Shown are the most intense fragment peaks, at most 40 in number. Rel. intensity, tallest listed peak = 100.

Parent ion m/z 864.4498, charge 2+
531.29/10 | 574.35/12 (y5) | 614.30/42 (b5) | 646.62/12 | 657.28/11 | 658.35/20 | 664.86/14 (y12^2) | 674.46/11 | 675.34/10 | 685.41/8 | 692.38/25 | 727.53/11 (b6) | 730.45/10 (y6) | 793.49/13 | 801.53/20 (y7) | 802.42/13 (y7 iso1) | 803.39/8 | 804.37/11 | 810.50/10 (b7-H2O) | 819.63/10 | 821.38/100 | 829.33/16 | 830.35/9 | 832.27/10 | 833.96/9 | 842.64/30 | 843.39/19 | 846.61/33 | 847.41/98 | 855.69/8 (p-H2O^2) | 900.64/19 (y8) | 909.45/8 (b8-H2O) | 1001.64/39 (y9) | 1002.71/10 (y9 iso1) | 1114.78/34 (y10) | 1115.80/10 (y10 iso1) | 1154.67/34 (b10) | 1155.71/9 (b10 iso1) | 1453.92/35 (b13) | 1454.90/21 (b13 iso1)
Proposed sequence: (cam)-VEDNVLTVARPSDQK
Certainty: 0.65

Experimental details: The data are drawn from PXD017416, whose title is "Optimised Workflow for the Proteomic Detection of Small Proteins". The material is from Bacillus subtilis subsp. subtilis str. 168. Sample conditions: strain: 168 trp+; material: cells; extract: Lys-C digest; method: LTQ Orbitrap Elite, CID. The fragmentation method was CID. The fragment scans are low resolution (about ±0.5 m/z).